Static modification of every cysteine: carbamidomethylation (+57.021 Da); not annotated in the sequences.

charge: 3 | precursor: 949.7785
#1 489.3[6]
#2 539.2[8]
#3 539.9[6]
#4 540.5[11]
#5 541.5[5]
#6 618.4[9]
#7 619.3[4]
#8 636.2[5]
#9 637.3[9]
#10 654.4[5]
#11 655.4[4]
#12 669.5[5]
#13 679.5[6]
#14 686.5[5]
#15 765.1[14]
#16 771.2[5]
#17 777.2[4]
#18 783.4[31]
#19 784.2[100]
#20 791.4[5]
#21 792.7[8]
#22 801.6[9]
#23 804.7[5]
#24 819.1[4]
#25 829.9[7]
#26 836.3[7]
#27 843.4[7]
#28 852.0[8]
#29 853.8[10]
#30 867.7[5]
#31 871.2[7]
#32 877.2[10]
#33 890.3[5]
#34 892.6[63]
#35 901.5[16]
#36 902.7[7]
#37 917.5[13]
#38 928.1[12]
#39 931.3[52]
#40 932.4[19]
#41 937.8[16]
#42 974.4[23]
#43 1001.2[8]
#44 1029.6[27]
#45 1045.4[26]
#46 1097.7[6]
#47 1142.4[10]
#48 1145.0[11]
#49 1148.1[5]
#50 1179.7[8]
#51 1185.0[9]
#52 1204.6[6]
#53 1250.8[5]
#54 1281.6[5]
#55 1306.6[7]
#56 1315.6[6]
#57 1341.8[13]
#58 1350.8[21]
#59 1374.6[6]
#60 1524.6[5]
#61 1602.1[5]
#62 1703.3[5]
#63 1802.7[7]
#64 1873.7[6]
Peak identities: 1045.4 y(21) 2+ or y(11), 974.4 y(10), 937.8 b(18) 2+, 917.5 y(9), 618.4 y(6), 1374.6 b(13), 489.3 y(5), 619.3 y(6) 13C
Interpretation: SIAWDGEGATCLIEVTVAGANNEAEAAK (0.90)
Formula: C120H191N33O45S
Calculated mass: 2846.3393 Da
Intensity explained: 13%
Order not shown by the fragments: S1-I13, E14-A18, A20-N22, A24-K28

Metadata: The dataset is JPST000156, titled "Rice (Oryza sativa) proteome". Origin (species): Oryza sativa. Recorded for this sample: material: undifferentiated cultured cells; extract: tryptic digest; fraction: IEF fraction 1. The protein sample was treated with trypsin for digestion. MS/MS acquired on LTQ Orbitrap. Fragment masses are of low resolution, good to about 0.5 m/z.